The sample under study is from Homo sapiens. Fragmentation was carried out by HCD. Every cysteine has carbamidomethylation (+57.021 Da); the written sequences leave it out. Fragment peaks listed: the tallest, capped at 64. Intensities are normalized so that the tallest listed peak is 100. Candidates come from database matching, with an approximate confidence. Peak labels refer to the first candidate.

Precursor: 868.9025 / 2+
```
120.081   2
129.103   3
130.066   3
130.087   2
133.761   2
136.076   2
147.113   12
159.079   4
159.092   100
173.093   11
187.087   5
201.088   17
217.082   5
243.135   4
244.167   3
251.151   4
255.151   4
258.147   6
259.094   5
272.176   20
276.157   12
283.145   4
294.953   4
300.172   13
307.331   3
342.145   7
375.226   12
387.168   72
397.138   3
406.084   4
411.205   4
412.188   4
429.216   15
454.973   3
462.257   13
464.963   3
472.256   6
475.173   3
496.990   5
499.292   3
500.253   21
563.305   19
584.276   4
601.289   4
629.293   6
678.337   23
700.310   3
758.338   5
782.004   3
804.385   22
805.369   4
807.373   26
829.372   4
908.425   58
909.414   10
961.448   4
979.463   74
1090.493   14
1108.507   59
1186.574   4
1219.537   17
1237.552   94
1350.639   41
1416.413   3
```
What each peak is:
  147.113 y1+ +K
  276.157 y2+ +E
  375.226 y3+ +V
  462.257 y4+ +S
  563.305 y5+ +T
  678.337 y6+ +D
  807.373 y7+ +E
  908.425 y8+ +T
  979.463 y9+ +A
  1108.507 y10+ +E
  1237.552 y11+ +E
  1350.639 y12+ +L
  201.088 b2+ +AE
  387.168 b3+ +W
  500.253 b4+ +L
  629.293 b5+ +E
  758.338 b6+ +E
  829.372 b7+ +A
  129.103 y1-H2O+
  130.087 y1-NH3+
  258.147 y2-H2O+
  961.448 y9-H2O+
  1090.493 y10-H2O+
  1219.537 y11-H2O+
  173.093 a2+
  472.256 a4+
  217.082 int(DT)
  243.135 int(LE)
  259.094 int(EE)
  272.176 int(WL-CO)
  300.172 int(WL)
  411.205 int(EWL-H2O)
  429.216 int(EWL)
  159.092 Imm-W
Candidates:
1) AEWLEEATEDTSVEK (almost certain)
Elemental formula: C74H113N17O31
Calculated monoisotopic mass: 1735.7788 Da
Mass error: +6.7 ppm
Backbone bonds with an ion: 13 of 14
Protein's organism: Homo sapiens
Neutral mass: 1735.790 Da